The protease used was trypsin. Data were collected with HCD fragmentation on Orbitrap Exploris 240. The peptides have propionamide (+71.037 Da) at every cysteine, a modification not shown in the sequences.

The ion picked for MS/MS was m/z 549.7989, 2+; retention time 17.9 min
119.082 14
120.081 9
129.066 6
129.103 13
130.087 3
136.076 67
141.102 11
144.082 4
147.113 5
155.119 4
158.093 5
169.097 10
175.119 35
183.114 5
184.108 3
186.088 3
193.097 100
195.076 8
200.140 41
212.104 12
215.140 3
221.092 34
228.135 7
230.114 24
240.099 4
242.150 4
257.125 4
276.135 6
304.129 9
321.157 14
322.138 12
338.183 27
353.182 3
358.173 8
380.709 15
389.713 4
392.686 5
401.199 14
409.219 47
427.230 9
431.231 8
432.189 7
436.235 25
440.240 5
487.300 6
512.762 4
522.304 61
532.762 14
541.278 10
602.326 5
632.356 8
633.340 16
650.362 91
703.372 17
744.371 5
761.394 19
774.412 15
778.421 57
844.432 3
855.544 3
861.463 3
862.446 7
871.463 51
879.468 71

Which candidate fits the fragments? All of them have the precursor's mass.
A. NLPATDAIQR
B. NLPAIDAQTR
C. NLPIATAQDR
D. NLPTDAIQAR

Selected: A, NLPATDAIQR. The number of matched b and y ions is 8 for A, 6 for B, 5 for C and 6 for D.

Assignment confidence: 0.99
Peak annotations: 175.119 (y1); 487.300 (y4); 602.326 (y5); 703.372 (y6); 774.412 (y7); 871.463 (y8); 436.235 (y8(2+)); 228.135 (b2); 158.093 (y1-NH3); 427.230 (y8-H2O(2+)); 200.140 (a2)
Likely co-fragmented peptide: GYTQQLAYR, charge 2, m/z 550.28; its peaks: 221.092 (b2); 322.138 (b3); 338.183 (y2); 409.219 (y3); 522.304 (y4); 650.362 (y5); 778.421 (y6); 879.468 (y7)